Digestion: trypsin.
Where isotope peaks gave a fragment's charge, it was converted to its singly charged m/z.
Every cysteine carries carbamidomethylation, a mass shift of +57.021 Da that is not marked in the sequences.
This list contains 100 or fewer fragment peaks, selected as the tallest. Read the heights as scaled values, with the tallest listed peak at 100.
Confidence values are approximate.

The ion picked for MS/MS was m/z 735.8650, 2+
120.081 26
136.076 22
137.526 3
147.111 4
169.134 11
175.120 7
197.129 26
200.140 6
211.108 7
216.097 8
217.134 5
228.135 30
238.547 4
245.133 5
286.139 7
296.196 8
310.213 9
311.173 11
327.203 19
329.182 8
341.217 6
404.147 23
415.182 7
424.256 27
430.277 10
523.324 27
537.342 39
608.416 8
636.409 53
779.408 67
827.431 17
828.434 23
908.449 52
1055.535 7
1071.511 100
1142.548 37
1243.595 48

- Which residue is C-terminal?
  Arginine, written R.

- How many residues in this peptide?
  It contains 13 residues.

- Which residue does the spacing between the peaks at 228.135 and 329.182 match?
  With a residue mass of 101.048, threonine (T) matches the gap of 101.047.

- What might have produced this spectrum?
  INTAYEGYEALAR [99%]

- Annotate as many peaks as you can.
  136.076 [Y immonium] | 175.120 [y1] | 200.140 [a2] | 211.108 [b2-NH3] | 216.097 [int NT] | 228.135 [b2] | 311.173 [b3-H2O] | 329.182 [b3] | 430.277 [y4] | 779.408 [y7] | 908.449 [y8] | 1071.511 [y9] | 1142.548 [y10] | 1243.595 [y11]

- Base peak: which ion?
  Ion: y9. m/z: 1071.511. Corresponds to the last 9 residues (YEGYEALAR), charge 1+.

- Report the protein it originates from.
  Trans-1,2-dihydrobenzene-1,2-diol dehydrogenase (LOC113501943, A0A7E5WEE2, Trichoplusia ni), residues 59 to 71.

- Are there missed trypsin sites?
  No site was missed.